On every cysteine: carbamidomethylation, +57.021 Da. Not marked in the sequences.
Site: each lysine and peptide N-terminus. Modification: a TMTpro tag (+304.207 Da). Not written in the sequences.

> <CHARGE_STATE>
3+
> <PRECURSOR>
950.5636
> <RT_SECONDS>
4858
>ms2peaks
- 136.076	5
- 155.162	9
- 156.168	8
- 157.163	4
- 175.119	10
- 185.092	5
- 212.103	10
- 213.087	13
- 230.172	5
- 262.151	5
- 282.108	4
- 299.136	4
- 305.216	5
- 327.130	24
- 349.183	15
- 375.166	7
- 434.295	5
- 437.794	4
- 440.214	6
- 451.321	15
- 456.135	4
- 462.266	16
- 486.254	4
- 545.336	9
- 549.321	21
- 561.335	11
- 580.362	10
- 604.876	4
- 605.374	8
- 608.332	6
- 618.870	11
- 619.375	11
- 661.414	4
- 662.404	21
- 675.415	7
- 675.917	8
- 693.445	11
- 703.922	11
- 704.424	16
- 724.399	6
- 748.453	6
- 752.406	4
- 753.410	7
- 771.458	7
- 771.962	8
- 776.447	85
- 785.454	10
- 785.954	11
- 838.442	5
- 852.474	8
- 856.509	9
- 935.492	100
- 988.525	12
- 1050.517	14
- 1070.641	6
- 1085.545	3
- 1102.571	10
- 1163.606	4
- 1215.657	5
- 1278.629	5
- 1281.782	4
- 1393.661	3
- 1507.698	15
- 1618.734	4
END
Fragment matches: 451.321 y1 +K, 580.362 y2 +E, 693.445 y3 +L, 856.509 y4 +Y, 1070.641 y6 +TL, 437.794 b2^2+ +KH, 545.336 b4^2+ +SQ, 618.870 b5^2+ +F, 675.415 b6^2+ +I, 703.922 b7^2+ +G, 785.454 b8^2+ +Y, 434.295 y1-17, 776.447 b8-18^2+, 136.076 immonium Y, 305.216 tag ion, 619.375 b5^2+ isotope, 675.917 b6^2+ isotope, 704.424 b7^2+ isotope, 785.954 b8^2+ isotope
Rank 1: KHSQFIGYPITLYLEK
Posterior probability: 0.50
Close rivals: KHSQFLGYPITLYLEK, 0.50
These differ only by I and L, which have the same mass.
Observed mass: 2848.669 Da

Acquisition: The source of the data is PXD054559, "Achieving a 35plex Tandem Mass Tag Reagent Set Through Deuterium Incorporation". Taxon: Homo sapiens. Sample details: material: cells. Digestion: trypsin. Fragmentation technique: HCD.